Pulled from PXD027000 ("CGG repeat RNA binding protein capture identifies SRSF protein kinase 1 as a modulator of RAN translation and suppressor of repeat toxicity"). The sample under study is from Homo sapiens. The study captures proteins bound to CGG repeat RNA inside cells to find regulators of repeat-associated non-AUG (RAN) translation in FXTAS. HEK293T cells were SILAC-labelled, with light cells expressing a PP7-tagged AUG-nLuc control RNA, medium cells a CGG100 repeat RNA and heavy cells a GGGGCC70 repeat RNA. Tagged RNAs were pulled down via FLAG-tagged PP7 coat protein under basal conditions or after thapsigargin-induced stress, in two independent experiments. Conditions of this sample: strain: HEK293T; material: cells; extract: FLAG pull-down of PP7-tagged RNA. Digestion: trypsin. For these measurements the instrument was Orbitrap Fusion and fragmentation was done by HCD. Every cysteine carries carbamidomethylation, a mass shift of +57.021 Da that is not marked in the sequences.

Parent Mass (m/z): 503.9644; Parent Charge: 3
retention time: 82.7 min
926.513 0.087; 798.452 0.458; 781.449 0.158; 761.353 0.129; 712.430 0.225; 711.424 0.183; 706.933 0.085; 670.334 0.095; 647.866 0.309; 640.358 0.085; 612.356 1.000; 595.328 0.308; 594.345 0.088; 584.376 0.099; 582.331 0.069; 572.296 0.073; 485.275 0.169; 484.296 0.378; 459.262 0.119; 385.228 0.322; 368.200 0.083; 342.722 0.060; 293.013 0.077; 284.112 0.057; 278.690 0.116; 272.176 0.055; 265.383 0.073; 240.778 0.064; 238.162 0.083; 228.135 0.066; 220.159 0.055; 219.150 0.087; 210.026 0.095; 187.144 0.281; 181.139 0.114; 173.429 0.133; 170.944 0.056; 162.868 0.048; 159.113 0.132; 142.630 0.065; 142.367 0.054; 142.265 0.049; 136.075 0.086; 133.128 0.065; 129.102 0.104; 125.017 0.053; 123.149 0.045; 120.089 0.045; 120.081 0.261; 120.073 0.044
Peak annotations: immonium F = 120.081, b3 2+ = 159.113, y1 = 181.139, int. SK[Label:2H(4)] = 220.159, int. VQ = 228.135, y2 = 238.162, y3-NH3 = 368.200, y3 = 385.228, y4 = 484.296, b6 = 584.376, y5-NH3 = 595.328, y5 = 612.356, y6 = 711.424, b7 = 712.430, b8-H2O = 781.449, y7 = 798.452, y8 = 926.513
Peptide call: PSK[Label:2H(4)]GPLQSVQVFGR[Label:13C(6)]
Assignment confidence: 0.99
Formula: C61[13C]6H106[2H]4N20O19
Theoretical neutral mass: 1508.8708 Da
Precursor error: +0.3 ppm
Intensity explained: 57%
Species: Homo sapiens
Precursor neutral mass: 1508.871 Da
Order taken from the database: P1-K3, G4-L6